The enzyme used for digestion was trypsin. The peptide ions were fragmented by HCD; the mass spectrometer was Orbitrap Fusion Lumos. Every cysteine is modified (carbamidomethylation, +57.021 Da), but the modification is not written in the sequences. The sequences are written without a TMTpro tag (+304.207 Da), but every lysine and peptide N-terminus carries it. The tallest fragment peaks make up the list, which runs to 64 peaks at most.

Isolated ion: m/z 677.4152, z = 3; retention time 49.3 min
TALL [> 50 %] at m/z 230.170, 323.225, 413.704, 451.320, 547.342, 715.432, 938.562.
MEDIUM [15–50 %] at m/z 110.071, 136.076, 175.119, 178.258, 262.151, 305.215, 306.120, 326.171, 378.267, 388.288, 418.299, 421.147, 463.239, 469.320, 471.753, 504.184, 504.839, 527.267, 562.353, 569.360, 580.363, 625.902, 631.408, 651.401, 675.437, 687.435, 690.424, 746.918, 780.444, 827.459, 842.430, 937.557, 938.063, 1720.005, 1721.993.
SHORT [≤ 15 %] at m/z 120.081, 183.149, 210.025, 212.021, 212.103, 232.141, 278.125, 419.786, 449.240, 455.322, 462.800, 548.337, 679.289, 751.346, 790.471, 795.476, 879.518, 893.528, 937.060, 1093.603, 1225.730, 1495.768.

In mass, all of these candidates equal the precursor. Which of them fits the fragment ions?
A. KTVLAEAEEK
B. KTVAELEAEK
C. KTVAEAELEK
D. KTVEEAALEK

B, KTVAELEAEK.

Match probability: 99%
Identified fragments: 305.215 tag ion; 419.786 b(2)^2; 451.320 y(1); 469.320 b(3)^2; 504.839 b(4)^2; 562.353 y(2)-H2O; 569.360 b(5)^2; 580.363 y(2); 625.902 b(6)^2; 651.401 y(3); 690.424 b(7)^2; 780.444 y(4); 790.471 b(9)^2; 893.528 y(5); 1093.603 y(7)